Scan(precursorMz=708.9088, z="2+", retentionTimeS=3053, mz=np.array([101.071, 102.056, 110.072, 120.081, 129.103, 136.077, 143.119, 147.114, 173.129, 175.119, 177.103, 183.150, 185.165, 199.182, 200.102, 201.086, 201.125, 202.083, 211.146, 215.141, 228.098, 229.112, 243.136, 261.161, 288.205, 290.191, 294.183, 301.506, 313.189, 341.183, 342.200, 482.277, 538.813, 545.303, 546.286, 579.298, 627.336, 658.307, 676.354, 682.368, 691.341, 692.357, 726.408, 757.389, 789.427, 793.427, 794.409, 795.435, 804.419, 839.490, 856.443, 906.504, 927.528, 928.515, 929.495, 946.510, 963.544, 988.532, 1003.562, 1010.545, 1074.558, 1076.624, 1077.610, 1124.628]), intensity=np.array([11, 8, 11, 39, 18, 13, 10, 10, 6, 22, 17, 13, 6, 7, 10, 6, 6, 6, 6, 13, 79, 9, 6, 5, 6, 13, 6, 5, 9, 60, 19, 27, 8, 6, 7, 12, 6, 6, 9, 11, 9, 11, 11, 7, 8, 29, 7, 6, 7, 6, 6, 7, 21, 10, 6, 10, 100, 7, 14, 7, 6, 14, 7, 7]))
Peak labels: 175.119 y1, 288.205 y2, 545.303 y4, 682.368 y5, 795.435 y6, 963.544 y8, 482.277 y8(2+), 1076.624 y9, 538.813 y9(2+), 228.098 b3, 341.183 b4, 946.510 y8-NH3, 200.102 a3, 313.189 a4, 183.150 LP-CO internal, 211.146 LP internal, 101.071 Imm-Q, 102.056 Imm-E, 110.072 Imm-H
Possible identities: {"(+27.99)-AGALLPAIHEQLR": "85%"}
Chemical formula: C63H105N19O18
Theoretical neutral mass: 1415.7885 Da
Cleavages seen: 8 of 12
Taxon: Homo sapiens
Precursor neutral mass: 1415.803 Da

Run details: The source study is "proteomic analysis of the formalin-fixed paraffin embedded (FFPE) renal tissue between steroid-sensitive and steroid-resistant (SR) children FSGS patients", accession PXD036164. organism=Homo sapiens. The enzyme used for digestion was trypsin. Instrument: Q Exactive HF, HCD.